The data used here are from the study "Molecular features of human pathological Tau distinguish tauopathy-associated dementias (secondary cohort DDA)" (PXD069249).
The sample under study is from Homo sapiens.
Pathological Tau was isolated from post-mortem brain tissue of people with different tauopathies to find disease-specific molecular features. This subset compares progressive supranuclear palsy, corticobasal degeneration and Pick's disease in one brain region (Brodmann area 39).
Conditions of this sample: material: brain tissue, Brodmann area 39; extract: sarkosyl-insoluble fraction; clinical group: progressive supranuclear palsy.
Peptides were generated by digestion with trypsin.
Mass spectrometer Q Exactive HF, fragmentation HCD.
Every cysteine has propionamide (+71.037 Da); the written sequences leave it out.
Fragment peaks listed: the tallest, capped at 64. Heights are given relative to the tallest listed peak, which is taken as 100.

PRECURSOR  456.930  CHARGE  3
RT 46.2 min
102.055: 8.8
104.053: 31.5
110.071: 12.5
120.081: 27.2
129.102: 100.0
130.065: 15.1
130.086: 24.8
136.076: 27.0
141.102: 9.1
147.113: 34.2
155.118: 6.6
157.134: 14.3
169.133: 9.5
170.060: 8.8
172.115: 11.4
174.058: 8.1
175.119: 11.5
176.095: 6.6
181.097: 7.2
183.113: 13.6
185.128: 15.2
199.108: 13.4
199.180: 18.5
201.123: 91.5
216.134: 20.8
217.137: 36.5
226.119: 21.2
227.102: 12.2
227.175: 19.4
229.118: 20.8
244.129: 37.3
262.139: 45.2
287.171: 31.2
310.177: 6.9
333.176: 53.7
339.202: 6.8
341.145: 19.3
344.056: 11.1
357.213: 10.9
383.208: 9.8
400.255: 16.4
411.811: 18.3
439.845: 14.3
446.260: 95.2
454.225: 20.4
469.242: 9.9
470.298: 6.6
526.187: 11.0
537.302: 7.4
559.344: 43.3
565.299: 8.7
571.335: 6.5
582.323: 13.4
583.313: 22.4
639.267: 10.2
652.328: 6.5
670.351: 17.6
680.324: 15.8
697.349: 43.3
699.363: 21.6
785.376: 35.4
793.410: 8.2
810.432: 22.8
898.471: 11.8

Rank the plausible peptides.
* DLKPENLLLAS[+27.9949]K [good]

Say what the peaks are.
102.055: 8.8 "E immonium"
104.053: 31.5 "?"
110.071: 12.5 "?"
120.081: 27.2 "?"
129.102: 100.0 "y1-H2O"
130.065: 15.1 "?"
130.086: 24.8 "y1-NH3"
136.076: 27.0 "?"
141.102: 9.1 "?"
147.113: 34.2 "y1"
155.118: 6.6 "?"
157.134: 14.3 "LA-CO internal"
169.133: 9.5 "?"
170.060: 8.8 "?"
172.115: 11.4 "?"
174.058: 8.1 "?"
175.119: 11.5 "?"
176.095: 6.6 "?"
181.097: 7.2 "?"
183.113: 13.6 "?"
185.128: 15.2 "LA internal"
199.108: 13.4 "PE-CO internal"
199.180: 18.5 "LL-CO internal"
201.123: 91.5 "a2"
216.134: 20.8 "?"
217.137: 36.5 "?"
226.119: 21.2 "?"
227.102: 12.2 "PE internal"
227.175: 19.4 "LL internal"
229.118: 20.8 "b2"
244.129: 37.3 "y2-H2O"
262.139: 45.2 "y2"
287.171: 31.2 "?"
310.177: 6.9 "?"
333.176: 53.7 "y3"
339.202: 6.8 "b3-H2O"
341.145: 19.3 "PEN internal"
344.056: 11.1 "?"
357.213: 10.9 "b3"
383.208: 9.8 "?"
400.255: 16.4 "?"
411.811: 18.3 "?"
439.845: 14.3 "?"
446.260: 95.2 "y4"
454.225: 20.4 "?"
469.242: 9.9 "KPEN internal"
470.298: 6.6 "?"
526.187: 11.0 "?"
537.302: 7.4 "?"
559.344: 43.3 "y5"
565.299: 8.7 "b5-H2O"
571.335: 6.5 "?"
582.323: 13.4 "?"
583.313: 22.4 "b5"
639.267: 10.2 "?"
652.328: 6.5 "?"
670.351: 17.6 "?"
680.324: 15.8 "b6-NH3"
697.349: 43.3 "b6"
699.363: 21.6 "?"
785.376: 35.4 "?"
793.410: 8.2 "b7-NH3"
810.432: 22.8 "b7"
898.471: 11.8 "?"

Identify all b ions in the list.
b2, b3, b5, b6 and b7.